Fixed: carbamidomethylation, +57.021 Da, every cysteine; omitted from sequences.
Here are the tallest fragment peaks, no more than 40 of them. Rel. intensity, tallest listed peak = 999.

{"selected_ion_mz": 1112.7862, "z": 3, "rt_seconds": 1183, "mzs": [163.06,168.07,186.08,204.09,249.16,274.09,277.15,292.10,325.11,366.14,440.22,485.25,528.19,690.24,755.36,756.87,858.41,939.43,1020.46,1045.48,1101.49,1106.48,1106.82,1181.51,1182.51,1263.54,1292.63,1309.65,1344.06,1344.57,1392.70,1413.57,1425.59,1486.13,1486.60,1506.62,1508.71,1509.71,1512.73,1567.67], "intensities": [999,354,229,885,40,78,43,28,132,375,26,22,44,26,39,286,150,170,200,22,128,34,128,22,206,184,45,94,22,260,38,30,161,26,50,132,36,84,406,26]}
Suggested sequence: YLYLASNHSNK carrying about 2027 Da of N-glycan of unsettled composition
Estimated probability: 90%
Observed mass: 3335.337 Da
Ion assignments:
HexNAc-2H2O oxonium	168.07
HexNAc-H2O oxonium	186.08
HexNAc oxonium	204.09
a2	249.16
b2	277.15
HexHexNAc oxonium	366.14
b3	440.22
y4	485.25
Hex2HexNAc oxonium	528.19
Y1++	756.87
Y2++	858.41
Y3++	939.43
Y4++	1020.46
Y5++	1101.49
Y0	1309.65
Y1	1512.73

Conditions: Digestion protease: trypsin. How were the ions fragmented? By HCD.